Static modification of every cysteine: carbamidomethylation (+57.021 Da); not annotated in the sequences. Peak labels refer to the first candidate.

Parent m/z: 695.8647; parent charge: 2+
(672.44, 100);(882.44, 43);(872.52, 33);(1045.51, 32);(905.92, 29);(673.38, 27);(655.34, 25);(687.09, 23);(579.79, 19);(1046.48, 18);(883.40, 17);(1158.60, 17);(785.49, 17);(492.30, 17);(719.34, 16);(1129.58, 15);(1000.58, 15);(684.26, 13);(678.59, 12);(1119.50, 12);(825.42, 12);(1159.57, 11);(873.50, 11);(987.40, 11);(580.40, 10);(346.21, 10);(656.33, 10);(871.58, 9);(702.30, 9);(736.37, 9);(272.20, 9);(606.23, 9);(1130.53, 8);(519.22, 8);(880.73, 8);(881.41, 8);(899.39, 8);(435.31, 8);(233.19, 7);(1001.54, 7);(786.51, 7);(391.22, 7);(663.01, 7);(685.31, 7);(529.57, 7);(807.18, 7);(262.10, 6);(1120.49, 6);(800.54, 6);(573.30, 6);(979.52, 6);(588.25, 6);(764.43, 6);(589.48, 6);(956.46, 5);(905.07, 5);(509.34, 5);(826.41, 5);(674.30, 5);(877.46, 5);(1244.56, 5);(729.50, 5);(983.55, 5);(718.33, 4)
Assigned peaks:
672.44 → y(6)
872.52 → y(8)
673.38 → y(6)+i
655.34 → y(6)-NH3
687.09 → precursor-H2O^2
785.49 → y(7)
719.34 → b(6)
1129.58 → y(10)
1000.58 → y(9)
873.50 → y(8)+i
656.33 → y(6)-NH3+i
702.30 → b(6)-NH3
606.23 → b(5)
1130.53 → y(10)+i
519.22 → b(4)
786.51 → y(7)+i
391.22 → b(3)
262.10 → b(2)
588.25 → b(5)-H2O
1244.56 → b(11)
983.55 → y(9)-NH3
Candidate: FNEQSLPSDLLK
Confidence: firm, 99%
Also possible: none found
Formula: C62H99N15O21 | Calculated mass: 1389.7140 Da | Explained intensity: 44% | Bond coverage: 6 of 11 | From protein: Lipoxygenase (KP509_04G079300, A0A8T2UUN2) | Residues: 607-618 | Species: Ceratopteris richardii | Stretches of unproven order: F1-N2, P7-L11

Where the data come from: Species sampled: Ceratopteris richardii. Sample details: run type: fraction series; material: frond extract; extract: native extract, size exclusion chromatography. The protease here was trypsin. Measurements were performed with Orbitrap Fusion as the instrument. Low-resolution MS/MS; allow 0.5 m/z on fragment masses.